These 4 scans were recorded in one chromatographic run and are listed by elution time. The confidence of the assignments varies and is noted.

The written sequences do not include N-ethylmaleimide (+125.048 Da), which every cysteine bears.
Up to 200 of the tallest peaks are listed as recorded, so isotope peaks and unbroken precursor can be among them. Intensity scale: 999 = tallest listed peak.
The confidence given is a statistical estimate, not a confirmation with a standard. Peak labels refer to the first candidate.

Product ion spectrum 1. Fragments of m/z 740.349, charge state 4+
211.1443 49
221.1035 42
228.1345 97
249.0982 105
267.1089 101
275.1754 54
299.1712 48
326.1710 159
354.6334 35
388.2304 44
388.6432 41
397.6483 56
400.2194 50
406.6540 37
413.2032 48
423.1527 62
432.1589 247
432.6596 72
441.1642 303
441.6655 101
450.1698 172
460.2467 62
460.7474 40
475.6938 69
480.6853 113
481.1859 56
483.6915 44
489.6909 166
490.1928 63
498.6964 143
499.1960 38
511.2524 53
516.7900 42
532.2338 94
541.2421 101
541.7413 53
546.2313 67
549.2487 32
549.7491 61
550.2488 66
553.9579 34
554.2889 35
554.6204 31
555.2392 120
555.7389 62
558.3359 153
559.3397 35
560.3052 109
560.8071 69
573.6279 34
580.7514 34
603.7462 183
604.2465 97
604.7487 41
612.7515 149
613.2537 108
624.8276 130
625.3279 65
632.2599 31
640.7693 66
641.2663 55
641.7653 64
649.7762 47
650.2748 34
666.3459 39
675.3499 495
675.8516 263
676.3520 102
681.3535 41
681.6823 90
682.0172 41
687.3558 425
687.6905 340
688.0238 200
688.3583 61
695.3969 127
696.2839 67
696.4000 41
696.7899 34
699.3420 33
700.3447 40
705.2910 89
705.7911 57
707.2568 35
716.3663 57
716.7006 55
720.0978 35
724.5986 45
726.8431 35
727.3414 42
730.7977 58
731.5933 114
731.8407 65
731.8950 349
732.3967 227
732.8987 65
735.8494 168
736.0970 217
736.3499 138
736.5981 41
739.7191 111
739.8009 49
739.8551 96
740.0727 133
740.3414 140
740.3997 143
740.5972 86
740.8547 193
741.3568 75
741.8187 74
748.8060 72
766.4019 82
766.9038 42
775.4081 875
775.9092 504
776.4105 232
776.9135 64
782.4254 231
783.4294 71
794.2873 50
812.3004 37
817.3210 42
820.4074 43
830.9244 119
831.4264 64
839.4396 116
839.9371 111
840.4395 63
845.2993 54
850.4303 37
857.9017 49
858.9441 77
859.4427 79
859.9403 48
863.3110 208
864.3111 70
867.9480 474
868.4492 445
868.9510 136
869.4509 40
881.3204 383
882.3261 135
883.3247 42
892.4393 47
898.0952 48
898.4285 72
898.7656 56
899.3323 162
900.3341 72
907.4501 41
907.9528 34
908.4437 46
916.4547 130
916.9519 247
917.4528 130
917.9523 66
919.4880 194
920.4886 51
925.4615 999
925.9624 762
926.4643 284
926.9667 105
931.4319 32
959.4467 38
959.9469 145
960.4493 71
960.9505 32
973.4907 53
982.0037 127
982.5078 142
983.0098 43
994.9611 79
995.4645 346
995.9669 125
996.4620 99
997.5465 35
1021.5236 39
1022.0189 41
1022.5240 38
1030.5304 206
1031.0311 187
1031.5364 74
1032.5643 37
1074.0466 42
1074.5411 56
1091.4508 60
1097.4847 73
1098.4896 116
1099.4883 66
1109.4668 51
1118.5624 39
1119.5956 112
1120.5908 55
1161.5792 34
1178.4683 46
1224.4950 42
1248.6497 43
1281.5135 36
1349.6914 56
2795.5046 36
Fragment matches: PI internal (211.1443), IN internal (228.1345), b2-H2O (249.0982), b2 (267.1089), PID internal (326.1710), y3 (388.2304), b7-H2O²⁺ (397.6483), b7²⁺ (406.6540), SPID internal (413.2032), b8-H2O²⁺ (441.1642), b8-H2O²⁺ iso1 (441.6655), b8²⁺ (450.1698), y8²⁺ (460.2467), y8²⁺ iso1 (460.7474), b9-H2O²⁺ (489.6909), b9-H2O²⁺ iso1 (490.1928), b9²⁺ (498.6964), b9²⁺ iso1 (499.1960), PIDGQ internal (511.2524), y9²⁺ (516.7900), b10-H2O²⁺ (546.2313), b10²⁺ (555.2392), b10²⁺ iso1 (555.7389), y5 (558.3359), y5 iso1 (559.3397), y10²⁺ (560.3052), y10²⁺ iso1 (560.8071), b11-H2O²⁺ (603.7462), b11-H2O²⁺ iso1 (604.2465), b11-H2O²⁺ iso2 (604.7487), b11²⁺ (612.7515), b11²⁺ iso1 (613.2537), y11²⁺ (624.8276), y11²⁺ iso1 (625.3279), b12-H2O²⁺ (632.2599), y12-H2O²⁺ (666.3459), y12²⁺ (675.3499), y12²⁺ iso1 (675.8516), y12²⁺ iso2 (676.3520), y19³⁺ (687.3558), y19³⁺ iso1 (687.6905), y19³⁺ iso2 (688.0238), y19³⁺ iso3 (688.3583), y6 (695.3969), b13-H2O²⁺ (696.2839), y6 iso1 (696.4000), b13-H2O²⁺ iso1 (696.7899), b13²⁺ (705.2910), b13²⁺ iso1 (705.7911), b6-H2O (707.2568), y20³⁺ (716.3663), y20³⁺ iso1 (716.7006), y13²⁺ (731.8950), y13²⁺ iso1 (732.3967), y13²⁺ iso2 (732.8987), p-H2O⁴⁺ (735.8494), p-NH3⁴⁺ (736.0970), p-NH3⁴⁺ iso1 (736.3499), p-NH3⁴⁺ iso2 (736.5981), b14²⁺ (748.8060), y14-H2O²⁺ (766.4019), y14-H2O²⁺ iso1 (766.9038), y14²⁺ (775.4081), y14²⁺ iso1 (775.9092), y14²⁺ iso2 (776.4105), y14²⁺ iso3 (776.9135), y7 (782.4254), y7 iso1 (783.4294), b7-H2O (794.2873), b7 (812.3004), y15-NH3²⁺ (830.9244), y15-NH3²⁺ iso1 (831.4264), y15²⁺ (839.4396), y15²⁺ iso1 (839.9371), y15²⁺ iso2 (840.4395), y16-H2O²⁺ (858.9441), y16-H2O²⁺ iso1 (859.4427), y16-H2O²⁺ iso2 (859.9403), y16²⁺ (867.9480), y16²⁺ iso1 (868.4492), y16²⁺ iso2 (868.9510), y16²⁺ iso3 (869.4509), b8-H2O (881.3204), b8-H2O iso1 (882.3261), b8-H2O iso2 (883.3247), y25³⁺ (898.0952), y25³⁺ iso1 (898.4285), y25³⁺ iso2 (898.7656), b8 (899.3323), b8 iso1 (900.3341), y17-H2O²⁺ (916.4547), y17-NH3²⁺ (916.9519), y17-NH3²⁺ iso1 (917.4528), y17-NH3²⁺ iso2 (917.9523), y8 (919.4880), y8 iso1 (920.4886), y17²⁺ (925.4615), y17²⁺ iso1 (925.9624), y17²⁺ iso2 (926.4643), y17²⁺ iso3 (926.9667), y18-NH3²⁺ (973.4907), y18²⁺ (982.0037), y18²⁺ iso1 (982.5078), y18²⁺ iso2 (983.0098), y19-H2O²⁺ (1021.5236), y19-H2O²⁺ iso1 (1022.0189), y19-H2O²⁺ iso2 (1022.5240), y19²⁺ (1030.5304), y19²⁺ iso1 (1031.0311), y19²⁺ iso2 (1031.5364), y9 (1032.5643), y20²⁺ (1074.0466), y20²⁺ iso1 (1074.5411), b10-H2O (1091.4508), b10 (1109.4668), y10 (1119.5956), y10 iso1 (1120.5908), b11 (1224.4950), y11 (1248.6497), b12 (1281.5135), y12 (1349.6914)
Peptide call: EHM[Oxidation]SHSSSPIDGQSLTESLHSHGINVR
Probability correct: 99%
Modifications: oxidation on M3 | Protein: Protein clueless (clu, A1ZAB5)

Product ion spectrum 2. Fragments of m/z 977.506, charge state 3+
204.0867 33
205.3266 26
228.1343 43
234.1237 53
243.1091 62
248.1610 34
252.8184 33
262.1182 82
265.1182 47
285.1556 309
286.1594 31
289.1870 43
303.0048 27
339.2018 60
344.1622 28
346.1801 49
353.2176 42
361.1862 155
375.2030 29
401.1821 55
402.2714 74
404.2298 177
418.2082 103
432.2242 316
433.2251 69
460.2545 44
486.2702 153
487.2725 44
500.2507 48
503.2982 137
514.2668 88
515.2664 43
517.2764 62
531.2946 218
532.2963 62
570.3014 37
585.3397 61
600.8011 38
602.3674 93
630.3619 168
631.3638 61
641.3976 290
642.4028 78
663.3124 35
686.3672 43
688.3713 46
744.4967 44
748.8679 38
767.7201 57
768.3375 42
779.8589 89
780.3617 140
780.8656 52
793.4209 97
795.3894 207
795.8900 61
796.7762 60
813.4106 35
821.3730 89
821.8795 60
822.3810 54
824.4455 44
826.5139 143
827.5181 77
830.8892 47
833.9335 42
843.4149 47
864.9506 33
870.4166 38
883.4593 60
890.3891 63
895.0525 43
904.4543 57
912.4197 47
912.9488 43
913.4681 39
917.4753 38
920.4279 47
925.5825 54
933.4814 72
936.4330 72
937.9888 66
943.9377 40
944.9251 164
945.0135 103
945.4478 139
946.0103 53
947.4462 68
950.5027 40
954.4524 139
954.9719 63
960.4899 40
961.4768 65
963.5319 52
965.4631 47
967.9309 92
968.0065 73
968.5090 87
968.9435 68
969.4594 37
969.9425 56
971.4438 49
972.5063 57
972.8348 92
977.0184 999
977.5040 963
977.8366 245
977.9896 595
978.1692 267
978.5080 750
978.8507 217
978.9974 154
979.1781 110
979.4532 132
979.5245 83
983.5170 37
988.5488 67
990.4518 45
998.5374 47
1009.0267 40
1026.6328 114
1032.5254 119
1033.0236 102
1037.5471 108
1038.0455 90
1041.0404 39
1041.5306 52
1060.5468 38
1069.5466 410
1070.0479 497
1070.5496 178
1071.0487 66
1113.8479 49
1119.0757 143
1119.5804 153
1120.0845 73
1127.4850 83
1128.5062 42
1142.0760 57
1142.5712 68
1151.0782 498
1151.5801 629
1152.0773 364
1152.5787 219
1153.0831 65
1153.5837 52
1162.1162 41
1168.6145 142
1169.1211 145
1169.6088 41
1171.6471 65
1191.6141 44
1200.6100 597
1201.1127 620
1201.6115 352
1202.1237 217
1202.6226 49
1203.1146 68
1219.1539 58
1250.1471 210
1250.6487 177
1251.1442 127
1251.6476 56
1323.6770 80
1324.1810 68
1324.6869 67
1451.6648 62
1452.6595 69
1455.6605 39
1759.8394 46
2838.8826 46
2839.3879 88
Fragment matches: IN internal (228.1343), NF-CO internal (234.1237), NF internal (262.1182), b3 (285.1556), b3 iso1 (286.1594), y3 (289.1870), PAAI internal (353.2176), NFV internal (361.1862), INF internal (375.2030), y4 (402.2714), a4 (404.2298), b4 (432.2242), b4 iso1 (433.2251), NFVV internal (460.2545), a5 (503.2982), b5-NH3 (514.2668), b5-NH3 iso1 (515.2664), b5 (531.2946), b5 iso1 (532.2963), a6 (602.3674), b6 (630.3619), b6 iso1 (631.3638), y7 (641.3976), y7 iso1 (642.4028), y14²⁺ (688.3713), b7 (793.4209), y9 (826.5139), y9 iso1 (827.5181), b17-H2O²⁺ (870.4166), y10 (925.5825), b18-H2O²⁺ (943.9377), b9-H2O (960.4899), b9-NH3 (961.4768), y20-H2O²⁺ (968.0065), y20-H2O²⁺ iso1 (968.5090), p³⁺ (977.5040), p³⁺ iso1 (977.8366), p³⁺ iso2 (978.1692), p³⁺ iso3 (978.5080), y11 (1026.6328), y21-NH3²⁺ (1032.5254), y21-NH3²⁺ iso1 (1033.0236), y22-CH4SO²⁺ (1037.5471), y22-CH4SO²⁺ iso1 (1038.0455), y21²⁺ (1041.0404), y22-H2O²⁺ (1060.5468), y22²⁺ (1069.5466), y22²⁺ iso1 (1070.0479), y22²⁺ iso2 (1070.5496), y22²⁺ iso3 (1071.0487), y23-CH4SO²⁺ (1119.0757), y23-CH4SO²⁺ iso1 (1119.5804), y23-CH4SO²⁺ iso2 (1120.0845), y23-H2O²⁺ (1142.0760), y23-H2O²⁺ iso1 (1142.5712), y23²⁺ (1151.0782), y23²⁺ iso1 (1151.5801), y23²⁺ iso2 (1152.0773), y23²⁺ iso3 (1152.5787), y24-CH4SO²⁺ (1168.6145), y24-CH4SO²⁺ iso1 (1169.1211), y24-H2O²⁺ (1191.6141), y24²⁺ (1200.6100), y24²⁺ iso1 (1201.1127), y24²⁺ iso2 (1201.6115), y24²⁺ iso3 (1202.1237), y25²⁺ (1250.1471), y25²⁺ iso1 (1250.6487), y25²⁺ iso2 (1251.1442), y25²⁺ iso3 (1251.6476), y26²⁺ (1323.6770), y26²⁺ iso1 (1324.1810), y26²⁺ iso2 (1324.6869)
Peptide call: GINFVVYGQPQGHSAMAM[Oxidation]TVGKPAAIAAK
Probability correct: 50%
Alternative assignments: GINFVVYGQPQGHSAM[Oxidation]AMTVGKPAAIAAK 40%

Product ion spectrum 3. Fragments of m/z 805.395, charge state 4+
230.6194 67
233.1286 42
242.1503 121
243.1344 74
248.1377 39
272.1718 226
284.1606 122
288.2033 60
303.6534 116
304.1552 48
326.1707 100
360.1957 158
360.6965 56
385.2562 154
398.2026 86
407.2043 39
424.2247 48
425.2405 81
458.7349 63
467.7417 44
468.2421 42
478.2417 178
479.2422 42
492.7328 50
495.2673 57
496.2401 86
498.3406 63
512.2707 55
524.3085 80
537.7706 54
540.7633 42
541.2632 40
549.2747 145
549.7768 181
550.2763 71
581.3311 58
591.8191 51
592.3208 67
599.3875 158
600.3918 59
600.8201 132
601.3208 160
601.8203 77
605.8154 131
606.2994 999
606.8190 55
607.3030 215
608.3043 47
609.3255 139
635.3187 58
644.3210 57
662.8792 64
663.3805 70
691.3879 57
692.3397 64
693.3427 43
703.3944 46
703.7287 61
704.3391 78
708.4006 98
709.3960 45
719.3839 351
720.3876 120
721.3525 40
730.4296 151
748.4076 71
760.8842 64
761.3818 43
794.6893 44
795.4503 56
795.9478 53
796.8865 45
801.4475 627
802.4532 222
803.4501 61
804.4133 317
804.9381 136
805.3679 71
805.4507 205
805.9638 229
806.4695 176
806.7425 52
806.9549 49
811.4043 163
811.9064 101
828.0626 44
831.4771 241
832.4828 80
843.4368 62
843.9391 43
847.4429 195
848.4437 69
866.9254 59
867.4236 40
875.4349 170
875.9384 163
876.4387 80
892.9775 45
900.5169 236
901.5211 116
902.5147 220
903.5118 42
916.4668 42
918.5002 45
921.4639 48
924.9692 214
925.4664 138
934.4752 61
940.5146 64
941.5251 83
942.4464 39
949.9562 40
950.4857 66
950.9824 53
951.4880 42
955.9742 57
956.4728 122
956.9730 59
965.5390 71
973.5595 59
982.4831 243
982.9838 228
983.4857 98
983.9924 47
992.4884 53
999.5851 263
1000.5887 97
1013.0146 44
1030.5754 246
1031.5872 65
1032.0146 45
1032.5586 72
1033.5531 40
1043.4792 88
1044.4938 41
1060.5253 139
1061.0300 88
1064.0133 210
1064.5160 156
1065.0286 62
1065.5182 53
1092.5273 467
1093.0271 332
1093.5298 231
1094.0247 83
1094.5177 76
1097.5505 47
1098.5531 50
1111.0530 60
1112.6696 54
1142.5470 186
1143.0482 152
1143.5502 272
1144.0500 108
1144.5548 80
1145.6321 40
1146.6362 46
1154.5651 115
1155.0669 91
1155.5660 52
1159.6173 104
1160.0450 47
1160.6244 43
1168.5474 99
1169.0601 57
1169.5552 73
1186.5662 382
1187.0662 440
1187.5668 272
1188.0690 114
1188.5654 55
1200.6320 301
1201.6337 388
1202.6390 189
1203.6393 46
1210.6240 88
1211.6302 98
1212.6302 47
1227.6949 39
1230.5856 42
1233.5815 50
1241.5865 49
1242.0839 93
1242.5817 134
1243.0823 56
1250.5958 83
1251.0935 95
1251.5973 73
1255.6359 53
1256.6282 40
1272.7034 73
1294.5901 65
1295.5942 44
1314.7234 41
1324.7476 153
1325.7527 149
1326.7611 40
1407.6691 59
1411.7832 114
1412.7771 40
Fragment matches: b5-H2O²⁺ (230.6194), b6²⁺ (303.6534), b6²⁺ iso1 (304.1552), b7²⁺ (360.1957), b7²⁺ iso1 (360.6965), PTAQ internal (398.2026), b4 (407.2043), b8²⁺ (424.2247), b9-H2O²⁺ (458.7349), b9²⁺ (467.7417), b9²⁺ iso1 (468.2421), b5 (478.2417), b5 iso1 (479.2422), b11-H2O²⁺ (537.7706), b6 (606.2994), b6 iso1 (607.3030), b6 iso2 (608.3043), y5 (635.3187), a7 (691.3879), y6 (692.3397), y6 iso1 (693.3427), y12²⁺ (704.3391), b7 (719.3839), b7 iso1 (720.3876), y13²⁺ (760.8842), y13²⁺ iso1 (761.3818), y14²⁺ (811.4043), y14²⁺ iso1 (811.9064), y15-CH4SO²⁺ (843.4368), y15-CH4SO²⁺ iso1 (843.9391), b8 (847.4429), b8 iso1 (848.4437), y15-NH3²⁺ (866.9254), y15-NH3²⁺ iso1 (867.4236), y15²⁺ (875.4349), y15²⁺ iso1 (875.9384), y15²⁺ iso2 (876.4387), b9-H2O (916.4668), y16²⁺ (924.9692), y16²⁺ iso1 (925.4664), b9 (934.4752), y17-CH4SO²⁺ (950.4857), y17-CH4SO²⁺ iso1 (950.9824), y17-CH4SO²⁺ iso2 (951.4880), y17²⁺ (982.4831), y17²⁺ iso1 (982.9838), y17²⁺ iso2 (983.4857), y17²⁺ iso3 (983.9924), y18-CH4SO²⁺ (1032.0146), y18²⁺ (1064.0133), y18²⁺ iso1 (1064.5160), y21-CH4SO²⁺ (1154.5651), y21-CH4SO²⁺ iso1 (1155.0669), y21-CH4SO²⁺ iso2 (1155.5660), y21²⁺ (1186.5662), y21²⁺ iso1 (1187.0662), y21²⁺ iso2 (1187.5668), y21²⁺ iso3 (1188.0690), y11-CH4SO (1230.5856), y22-H2O²⁺ (1241.5865), y22-NH3²⁺ (1242.0839), y22-NH3²⁺ iso1 (1242.5817), y22-NH3²⁺ iso2 (1243.0823), y22²⁺ (1250.5958), y22²⁺ iso1 (1251.0935), y22²⁺ iso2 (1251.5973), y11 (1294.5901), y11 iso1 (1295.5942), y12 (1407.6691)
Peptide call: HAPTAQIQSTGYDVQTLIAEMRDGM[Oxidation]NQVK
Probability correct: 95%
Modifications: oxidation on M25 | Protein: Ergic53, isoform A (ergic53, Q9V3A8)

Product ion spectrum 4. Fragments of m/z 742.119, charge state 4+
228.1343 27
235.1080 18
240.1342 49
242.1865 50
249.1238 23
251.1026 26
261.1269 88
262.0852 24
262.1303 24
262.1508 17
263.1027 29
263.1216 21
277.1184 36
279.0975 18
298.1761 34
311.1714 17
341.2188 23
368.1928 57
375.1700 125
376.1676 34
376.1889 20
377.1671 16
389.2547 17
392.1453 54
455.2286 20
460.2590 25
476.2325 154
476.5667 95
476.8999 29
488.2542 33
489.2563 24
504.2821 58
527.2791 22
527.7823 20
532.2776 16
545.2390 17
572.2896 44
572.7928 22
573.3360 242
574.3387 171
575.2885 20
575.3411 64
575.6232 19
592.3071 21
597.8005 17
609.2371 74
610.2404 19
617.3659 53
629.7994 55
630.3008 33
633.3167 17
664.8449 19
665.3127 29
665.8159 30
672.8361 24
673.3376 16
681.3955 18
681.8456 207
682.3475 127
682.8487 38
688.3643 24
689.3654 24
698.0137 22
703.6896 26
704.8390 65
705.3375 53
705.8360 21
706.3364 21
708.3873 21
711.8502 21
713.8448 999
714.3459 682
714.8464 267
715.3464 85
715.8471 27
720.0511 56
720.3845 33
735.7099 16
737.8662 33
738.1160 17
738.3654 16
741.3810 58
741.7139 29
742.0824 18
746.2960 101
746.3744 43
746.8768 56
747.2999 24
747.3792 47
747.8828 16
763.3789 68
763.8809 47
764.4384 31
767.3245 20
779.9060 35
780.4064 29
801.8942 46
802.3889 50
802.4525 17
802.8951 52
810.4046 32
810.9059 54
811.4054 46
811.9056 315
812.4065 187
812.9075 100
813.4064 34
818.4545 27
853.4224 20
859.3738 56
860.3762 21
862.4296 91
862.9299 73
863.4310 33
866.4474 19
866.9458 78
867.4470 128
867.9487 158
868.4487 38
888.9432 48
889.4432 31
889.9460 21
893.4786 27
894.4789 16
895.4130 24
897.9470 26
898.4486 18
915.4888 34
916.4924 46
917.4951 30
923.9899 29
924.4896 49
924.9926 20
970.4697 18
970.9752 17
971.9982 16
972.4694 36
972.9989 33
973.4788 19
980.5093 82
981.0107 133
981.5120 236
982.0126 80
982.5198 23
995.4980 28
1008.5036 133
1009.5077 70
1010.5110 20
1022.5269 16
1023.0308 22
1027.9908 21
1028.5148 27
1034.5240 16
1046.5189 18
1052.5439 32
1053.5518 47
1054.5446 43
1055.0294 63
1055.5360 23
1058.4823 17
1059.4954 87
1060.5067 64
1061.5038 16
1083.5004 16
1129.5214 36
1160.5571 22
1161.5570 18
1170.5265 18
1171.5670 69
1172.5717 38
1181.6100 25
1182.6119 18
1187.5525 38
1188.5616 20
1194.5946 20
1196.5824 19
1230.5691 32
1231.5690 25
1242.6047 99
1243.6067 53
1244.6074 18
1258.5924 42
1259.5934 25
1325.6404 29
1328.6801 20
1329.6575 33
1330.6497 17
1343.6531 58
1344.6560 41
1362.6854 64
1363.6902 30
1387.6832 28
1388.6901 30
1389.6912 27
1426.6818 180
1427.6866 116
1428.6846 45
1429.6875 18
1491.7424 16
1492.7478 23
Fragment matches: YA internal (235.1080), PAA internal (240.1342), b2 (242.1865), FE-CO internal (249.1238), DY-CO internal (251.1026), FD internal (263.1027), FE internal (277.1184), DY internal (279.0975), TPV internal (298.1761), PAAQ internal (368.1928), y2 (375.1700), FDI internal (376.1889), b3 (389.2547), FED internal (392.1453), PAAQS internal (455.2286), y12³⁺ (476.2325), y12³⁺ iso1 (476.5667), y12³⁺ iso2 (476.8999), b4 (504.2821), y4-CH4SO (545.2390), y15³⁺ (575.2885), y15³⁺ iso1 (575.6232), y10-CH4SO²⁺ (597.8005), y4 (609.2371), y4 iso1 (610.2404), b5 (617.3659), y10²⁺ (629.7994), y10²⁺ iso1 (630.3008), y11-CH4SO²⁺ (633.3167), y11²⁺ (665.3127), y11²⁺ iso1 (665.8159), y12-CH4SO²⁺ (681.8456), y12-CH4SO²⁺ iso1 (682.3475), y12-CH4SO²⁺ iso2 (682.8487), y12-H2O²⁺ (704.8390), y12-H2O²⁺ iso1 (705.3375), y12-H2O²⁺ iso2 (705.8360), y12-H2O²⁺ iso3 (706.3364), b12-H2O²⁺ (711.8502), y12²⁺ (713.8448), y12²⁺ iso1 (714.3459), y12²⁺ iso2 (714.8464), y12²⁺ iso3 (715.3464), p-NH3⁴⁺ (737.8662), p-NH3⁴⁺ iso1 (738.1160), p-NH3⁴⁺ iso2 (738.3654), y5 (746.2960), y5 iso1 (747.2999), y13²⁺ (763.3789), y13²⁺ iso1 (763.8809), b6 (764.4384), y14-CH4SO²⁺ (779.9060), y14-CH4SO²⁺ iso1 (780.4064), b14-NH3²⁺ (810.4046), b14-NH3²⁺ iso1 (810.9059), b14-NH3²⁺ iso2 (811.4054), y14²⁺ (811.9056), y14²⁺ iso1 (812.4065), y14²⁺ iso2 (812.9075), y14²⁺ iso3 (813.4064), y15-H2O²⁺ (853.4224), y6 (859.3738), y6 iso1 (860.3762), y15²⁺ (862.4296), y15²⁺ iso1 (862.9299), y15²⁺ iso2 (863.4310), y16-H2O²⁺ (888.9432), y16-H2O²⁺ iso1 (889.4432), y16-H2O²⁺ iso2 (889.9460), b7 (893.4786), b7 iso1 (894.4789), y16²⁺ (897.9470), y16²⁺ iso1 (898.4486), y17-H2O²⁺ (970.4697), y17-H2O²⁺ iso1 (970.9752), y7 (972.4694), y7 iso1 (973.4788), a8 (980.5093), y8-CH4SO (995.4980), b8 (1008.5036), b8 iso1 (1009.5077), b8 iso2 (1010.5110), y18-H2O²⁺ (1027.9908), y8 (1059.4954), y8 iso1 (1060.5067), y8 iso2 (1061.5038), y9-NH3 (1170.5265), b9 (1171.5670), b9 iso1 (1172.5717), y9 (1187.5525), y9 iso1 (1188.5616), y10-CH4SO (1194.5946), b10 (1242.6047), b10 iso1 (1243.6067), b10 iso2 (1244.6074), y10 (1258.5924), y10 iso1 (1259.5934), b11-H2O (1325.6404), b11 (1343.6531), b11 iso1 (1344.6560), y12-CH4SO (1362.6854), y12-CH4SO iso1 (1363.6902), y12 (1426.6818), y12 iso1 (1427.6866), y12 iso2 (1428.6846), y12 iso3 (1429.6875)
Peptide call: LKFDIFEDYATPVPAAQSLLHSM[Oxidation]CK
Probability correct: 99%
Modifications: oxidation on M23 | Protein: GH01576p (msk, Q86NK4)

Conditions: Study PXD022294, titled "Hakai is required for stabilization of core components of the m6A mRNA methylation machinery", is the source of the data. The biological material was derived from Drosophila melanogaster. Conditions of this sample: strain: S2R+; material: cells; genotype: control knockdown (lacZ dsRNA). The digest was prepared with trypsin. Spectra from Q Exactive Plus, fragmentation method HCD.